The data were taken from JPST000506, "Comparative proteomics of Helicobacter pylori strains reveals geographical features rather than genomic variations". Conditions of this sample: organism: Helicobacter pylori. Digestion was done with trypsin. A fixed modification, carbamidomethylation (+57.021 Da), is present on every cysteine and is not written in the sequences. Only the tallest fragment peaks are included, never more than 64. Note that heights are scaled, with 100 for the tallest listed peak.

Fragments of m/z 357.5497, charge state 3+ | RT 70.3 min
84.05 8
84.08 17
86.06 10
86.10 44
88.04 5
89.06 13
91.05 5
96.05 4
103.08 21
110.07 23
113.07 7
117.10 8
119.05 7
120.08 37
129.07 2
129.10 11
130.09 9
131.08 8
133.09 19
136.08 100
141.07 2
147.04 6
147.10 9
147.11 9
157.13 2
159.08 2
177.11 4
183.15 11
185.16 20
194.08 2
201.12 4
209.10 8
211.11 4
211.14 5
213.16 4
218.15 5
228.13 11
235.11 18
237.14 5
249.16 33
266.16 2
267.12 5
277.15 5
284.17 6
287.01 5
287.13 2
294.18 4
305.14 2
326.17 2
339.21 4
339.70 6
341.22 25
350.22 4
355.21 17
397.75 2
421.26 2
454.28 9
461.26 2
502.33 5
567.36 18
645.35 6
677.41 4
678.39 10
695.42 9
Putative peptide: YLVQLVHAK, probability 99%
Formula: C51H83N13O12 | Calculated monoisotopic mass: 1069.6284 Da | Error: -1.1 ppm | Source protein: Uroporphyrinogen decarboxylase (hemE, O25325) | Precursor neutral mass: 1069.627 Da | Order taken from the database: Y1-L2
Assigned peaks: {"Q-NH3 immonium": 84.05, "K-NH3 immonium": 84.08, "L/I immonium": 86.10, "H immonium": 110.07, "y1-H2O": 129.10, "y1-NH3": 130.09, "Y immonium": 136.08, "y1": 147.11, "LV-CO internal": 185.16, "y2-NH3": 201.12, "HA internal": 209.10, "LV internal": 213.16, "y2": 218.15, "VQ internal": 228.13, "VH internal": 237.14, "a2": 249.16, "b2": 277.15, "y6-NH3(2+)": 339.70, "LVQ internal": 341.22, "LVH internal": 350.22, "y3": 355.21, "y7(2+)": 397.75, "LVHA internal": 421.26, "y4": 454.28, "y5": 567.36, "y6-NH3": 678.39, "y6": 695.42}